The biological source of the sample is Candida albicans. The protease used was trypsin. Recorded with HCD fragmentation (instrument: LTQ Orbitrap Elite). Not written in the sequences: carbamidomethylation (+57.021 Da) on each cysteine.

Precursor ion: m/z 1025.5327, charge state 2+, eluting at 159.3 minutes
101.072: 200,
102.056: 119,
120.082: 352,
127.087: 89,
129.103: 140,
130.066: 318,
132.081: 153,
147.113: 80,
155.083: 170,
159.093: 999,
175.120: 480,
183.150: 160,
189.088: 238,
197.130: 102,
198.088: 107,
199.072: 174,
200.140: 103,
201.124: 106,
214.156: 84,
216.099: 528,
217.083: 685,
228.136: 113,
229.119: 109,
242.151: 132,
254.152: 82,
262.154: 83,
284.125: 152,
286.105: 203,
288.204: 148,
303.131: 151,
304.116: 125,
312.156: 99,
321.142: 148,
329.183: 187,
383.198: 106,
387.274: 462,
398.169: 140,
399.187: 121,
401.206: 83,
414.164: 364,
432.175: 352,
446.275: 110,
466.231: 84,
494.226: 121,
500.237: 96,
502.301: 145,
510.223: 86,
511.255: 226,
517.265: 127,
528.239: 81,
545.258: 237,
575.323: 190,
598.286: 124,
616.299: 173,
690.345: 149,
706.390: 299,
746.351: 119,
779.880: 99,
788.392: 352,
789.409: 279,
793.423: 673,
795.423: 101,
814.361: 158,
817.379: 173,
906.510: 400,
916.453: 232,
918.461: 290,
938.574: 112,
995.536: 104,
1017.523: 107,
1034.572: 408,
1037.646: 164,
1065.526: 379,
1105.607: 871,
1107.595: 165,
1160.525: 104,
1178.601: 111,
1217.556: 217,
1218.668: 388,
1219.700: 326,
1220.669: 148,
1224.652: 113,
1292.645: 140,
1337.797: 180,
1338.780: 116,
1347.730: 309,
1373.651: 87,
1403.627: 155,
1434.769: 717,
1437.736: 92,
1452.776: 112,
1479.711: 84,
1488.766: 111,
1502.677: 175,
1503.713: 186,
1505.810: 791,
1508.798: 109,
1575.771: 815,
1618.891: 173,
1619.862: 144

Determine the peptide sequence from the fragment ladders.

The precursor, m/z 1025.5327 with charge state 2+, has neutral mass 2049.051 Da.

y series | from C-terminus | start H2O + H+ (19.018):
y1 175.120: +156.102 = R
y2 288.204: +113.084 = L/I
y3 387.274: +99.070 = V
y4 502.301: +115.027 = D
y6 706.390: +204.089 = possibly F + G (order not shown)
y7 793.423: +87.033 = S
y8 906.510: +113.087 = L/I
y9 1034.572: +128.062 = Q
y10 1105.607: +71.035 = A
y12 1347.730: +242.123 = possibly E + L/I, or K + N (order not shown)
y13 1434.769: +87.039 = S
y14 1505.810: +71.041 = A
y15 1618.891: +113.081 = L/I
Last y -> MH+ (whole peptide): 431.17 = a gap, left open

b series, read from the N-terminus, beginning at a proton (1.007):
b2 217.083: +216.076 = possibly D + T, or E + S (order not shown)
b3 304.116: +87.033 = S
b4 432.175: +128.059 = Q
b5 545.258: +113.083 = L/I
b6 616.299: +71.041 = A

These singly charged ions give only part of the sequence: {216.076}SQLAS{242.123}AQLS{204.089}DVLR. Mass does not tell L from I, so L stands for either.

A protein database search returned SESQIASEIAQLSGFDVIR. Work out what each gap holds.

The gap of 216.076 is SE, calculated 216.075.
The gap of 242.123 is EI, calculated 242.127.
The gap of 204.089 is GF, calculated 204.090.
The peptide's calculated mass is 2049.038 Da.

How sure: secure, 99%
Peak assignments:
1105.607	y10
1505.810	y14
1434.769	y13
217.083	b2
793.423	y7
216.099	internal SQ
175.120	y1
387.274	y3
1034.572	y9
906.510	y8
414.164	b4-H2O
120.082	F immonium
432.175	b4
1347.730	y12
706.390	y6
189.088	a2
545.258	b5
286.105	b3-H2O
101.072	Q immonium
329.183	internal SQI
199.072	b2-H2O
616.299	b6
1618.891	y15
814.361	b8-H2O
288.204	y2
502.301	y4
242.151	internal QI
517.265	a5
304.116	b3
598.286	b6-H2O
102.056	E immonium
1488.766	y14-NH3
198.088	internal SQ-H2O
201.124	internal LS
214.156	internal QI-CO
401.206	internal IASE